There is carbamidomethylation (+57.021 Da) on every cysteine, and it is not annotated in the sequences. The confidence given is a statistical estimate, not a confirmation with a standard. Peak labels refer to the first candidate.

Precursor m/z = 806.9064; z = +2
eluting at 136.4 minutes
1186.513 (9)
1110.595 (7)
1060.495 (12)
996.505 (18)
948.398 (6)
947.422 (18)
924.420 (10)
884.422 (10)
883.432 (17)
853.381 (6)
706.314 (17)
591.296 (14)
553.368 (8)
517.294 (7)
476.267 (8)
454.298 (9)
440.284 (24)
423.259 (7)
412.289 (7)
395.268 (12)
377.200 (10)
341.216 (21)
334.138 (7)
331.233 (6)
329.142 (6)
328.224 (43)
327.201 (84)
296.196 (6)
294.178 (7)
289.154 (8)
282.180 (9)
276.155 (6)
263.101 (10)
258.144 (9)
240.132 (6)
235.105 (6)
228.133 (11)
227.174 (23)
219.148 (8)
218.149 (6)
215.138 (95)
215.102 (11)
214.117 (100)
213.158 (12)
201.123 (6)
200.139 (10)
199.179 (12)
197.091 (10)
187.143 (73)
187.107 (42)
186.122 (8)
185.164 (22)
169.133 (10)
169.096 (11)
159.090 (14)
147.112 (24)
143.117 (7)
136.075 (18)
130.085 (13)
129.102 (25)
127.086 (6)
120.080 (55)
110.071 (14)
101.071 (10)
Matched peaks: y1+ 147.11, y2+ 276.16, y3+ 377.20, y4+ 476.27, y5+ 591.30, y6+ 706.31, y7+ 853.38, y8+ 924.42, y10+ 1186.51, b2+ 215.14, b3+ 328.22, y1-H2O+ 129.10, y1-NH3+ 130.09, y2-H2O+ 258.14, a2+ 187.14, internal FDA 334.14, immonium F 120.08
Leading candidate: TLLVFDAFN(+0.98)DVTEK [firm, 99%]
Modifications: deamidation on N9
Calculated monoisotopic mass: 1611.8032 Da
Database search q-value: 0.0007
Residues whose order the peaks leave open: T1-L2, F5-D6

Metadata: The proteins were cleaved with trypsin. Fragmentation: HCD; instrument: Q Exactive.